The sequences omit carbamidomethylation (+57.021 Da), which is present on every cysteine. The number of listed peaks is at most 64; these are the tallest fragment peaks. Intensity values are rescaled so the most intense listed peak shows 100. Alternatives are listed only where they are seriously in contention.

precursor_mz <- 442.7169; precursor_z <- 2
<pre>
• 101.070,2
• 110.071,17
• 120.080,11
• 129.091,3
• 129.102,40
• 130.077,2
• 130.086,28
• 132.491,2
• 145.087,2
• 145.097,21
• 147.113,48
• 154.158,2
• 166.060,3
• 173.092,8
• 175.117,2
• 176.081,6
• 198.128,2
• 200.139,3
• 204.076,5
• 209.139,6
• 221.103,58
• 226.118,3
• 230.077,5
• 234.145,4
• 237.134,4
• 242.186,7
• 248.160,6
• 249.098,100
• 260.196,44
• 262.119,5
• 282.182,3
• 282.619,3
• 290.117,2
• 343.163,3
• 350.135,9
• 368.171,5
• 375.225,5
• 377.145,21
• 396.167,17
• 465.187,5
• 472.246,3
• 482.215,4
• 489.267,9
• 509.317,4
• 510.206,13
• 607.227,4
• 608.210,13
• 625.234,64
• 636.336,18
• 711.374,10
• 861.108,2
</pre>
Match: [-17.0265]-QHFNDLK
Estimated confidence: 0.60
Not ruled out: [-17.0265]-QHFNDIK [0.35]
Leucine and isoleucine cannot be told apart here.
What each peak is (first sequence):
<pre>
• 101.070,2 "imm. Q"
• 110.071,17 "imm. H"
• 120.080,11 "imm. F"
• 129.091,3 "n/a"
• 129.102,40 "y1-18"
• 130.077,2 "n/a"
• 130.086,28 "y1-17"
• 132.491,2 "n/a"
• 145.087,2 "n/a"
• 145.097,21 "n/a"
• 147.113,48 "y1"
• 154.158,2 "n/a"
• 166.060,3 "n/a"
• 173.092,8 "n/a"
• 175.117,2 "n/a"
• 176.081,6 "n/a"
• 198.128,2 "n/a"
• 200.139,3 "n/a"
• 204.076,5 "n/a"
• 209.139,6 "n/a"
• 221.103,58 "a2"
• 226.118,3 "n/a"
• 230.077,5 "internal ND"
• 234.145,4 "n/a"
• 237.134,4 "n/a"
• 242.186,7 "y2-18"
• 248.160,6 "n/a"
• 249.098,100 "b2"
• 260.196,44 "y2"
• 262.119,5 "internal FN"
• 282.182,3 "n/a"
• 282.619,3 "n/a"
• 290.117,2 "n/a"
• 343.163,3 "internal NDL"
• 350.135,9 "n/a"
• 368.171,5 "a3"
• 375.225,5 "y3"
• 377.145,21 "internal FND"
• 396.167,17 "b3"
• 465.187,5 "n/a"
• 472.246,3 "n/a"
• 482.215,4 "a4"
• 489.267,9 "y4"
• 509.317,4 "n/a"
• 510.206,13 "b4"
• 607.227,4 "b5-18"
• 608.210,13 "b5-17"
• 625.234,64 "b5"
• 636.336,18 "y5"
• 711.374,10 "n/a"
• 861.108,2 "n/a"
</pre>

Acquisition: Protease for the digest: trypsin. The experiment used Orbitrap Fusion Lumos as its mass spectrometer.